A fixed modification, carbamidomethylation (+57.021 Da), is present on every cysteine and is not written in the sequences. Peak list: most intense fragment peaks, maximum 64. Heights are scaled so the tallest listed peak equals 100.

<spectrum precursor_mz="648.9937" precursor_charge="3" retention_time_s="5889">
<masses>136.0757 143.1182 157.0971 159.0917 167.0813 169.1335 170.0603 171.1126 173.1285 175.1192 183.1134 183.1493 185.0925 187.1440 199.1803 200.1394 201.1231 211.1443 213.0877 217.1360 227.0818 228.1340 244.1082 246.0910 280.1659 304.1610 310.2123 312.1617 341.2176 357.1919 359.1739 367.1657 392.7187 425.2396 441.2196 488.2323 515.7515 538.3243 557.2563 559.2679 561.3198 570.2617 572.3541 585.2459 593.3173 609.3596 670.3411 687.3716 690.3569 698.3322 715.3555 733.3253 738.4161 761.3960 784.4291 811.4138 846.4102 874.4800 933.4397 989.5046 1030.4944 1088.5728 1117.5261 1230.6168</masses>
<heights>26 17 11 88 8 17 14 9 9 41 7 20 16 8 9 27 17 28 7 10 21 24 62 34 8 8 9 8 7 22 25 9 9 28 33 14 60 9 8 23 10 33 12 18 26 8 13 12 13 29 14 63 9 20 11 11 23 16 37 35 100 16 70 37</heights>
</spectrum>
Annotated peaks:
* 175.1192 = y_1+ +R
* 304.1610 = y_2+ +E
* 441.2196 = y_3+ +H
* 570.2617 = y_4+ +E
* 733.3253 = y_5+ +Y
* 367.1657 = y_5++
* 846.4102 = y_6+ +L
* 933.4397 = y_7+ +S
* 1030.4944 = y_8+ +P
* 515.7515 = y_8++
* 1117.5261 = y_9+ +S
* 559.2679 = y_9++
* 1230.6168 = y_10+ +L
* 244.1082 = b_2+ +WG
* 357.1919 = b_3+ +L
* 488.2323 = b_4+ +M
* 715.3555 = b_6+ +NI
* 585.2459 = b_5-NH3+
* 698.3322 = b_6-NH3+
* 811.4138 = b_7-NH3+
* 143.1182 = internal GL-CO
* 157.0971 = internal SP-CO
* 167.0813 = internal SP-H2O
* 171.1126 = internal GL
* 173.1285 = internal LS-CO
* 183.1134 = internal LS-H2O
* 185.0925 = internal SP
* 200.1394 = internal NI-CO
* 201.1231 = internal LS
* 228.1340 = internal NI
* 246.0910 = internal MN
* 341.2176 = internal NIL
* 359.1739 = internal LMN
* 136.0757 = Imm-Y
* 159.0917 = Imm-W
Best match: WGLMNILSPSLYEHER (99%)
Modifications: none | Chemical formula: C88H133N23O25S | Share of listed intensity explained: 71% | Bonds covered: 13 of 15 | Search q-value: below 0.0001 | Order not fixed by the main ion series: W1-G2, N5-I6

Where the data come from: This one is from Myxococcus xanthus DK 1622. Recorded for this sample: strain: DK1622 derivative. Proteolytic enzyme: trypsin. MS instrument: Q Exactive.